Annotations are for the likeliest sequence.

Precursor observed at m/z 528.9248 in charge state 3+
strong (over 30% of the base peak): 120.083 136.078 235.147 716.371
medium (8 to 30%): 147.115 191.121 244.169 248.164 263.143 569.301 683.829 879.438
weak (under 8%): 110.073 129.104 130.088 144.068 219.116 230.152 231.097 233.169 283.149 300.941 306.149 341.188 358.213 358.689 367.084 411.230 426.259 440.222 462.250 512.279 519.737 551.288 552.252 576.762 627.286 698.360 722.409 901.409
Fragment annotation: 147.115 (y(1) +K) | 248.164 (y(2) +T) | 901.409 (y(7)) | 519.737 (y(8)++ +H) | 576.762 (y(9)++ +N) | 627.286 (y(10)++ +T) | 683.829 (y(11)++ +L) | 219.116 (b(2) +AF) | 129.104 (y(1)-H2O) | 130.088 (y(1)-NH3) | 230.152 (y(2)-H2O) | 191.121 (a(2)) | 110.073 (immonium H) | 120.083 (immonium F) | 136.078 (immonium Y)
Best hit: AFLTNHYEETMTK
Match confidence: 99%
Molecular formula: C70H105N17O23S; Calculated monoisotopic mass: 1583.7290 Da; Precursor mass error: +14.9 ppm; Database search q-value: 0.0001; Order not fixed by the main ion series: A1-F2, Y7-M11

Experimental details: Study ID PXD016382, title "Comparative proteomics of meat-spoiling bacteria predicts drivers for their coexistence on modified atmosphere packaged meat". Experimental condition: material: bacterial cells; medium: meat simulation medium; time: exponential growth phase. Cleaved with trypsin. Fragmentation by HCD; spectra measured on Q Exactive HF-X.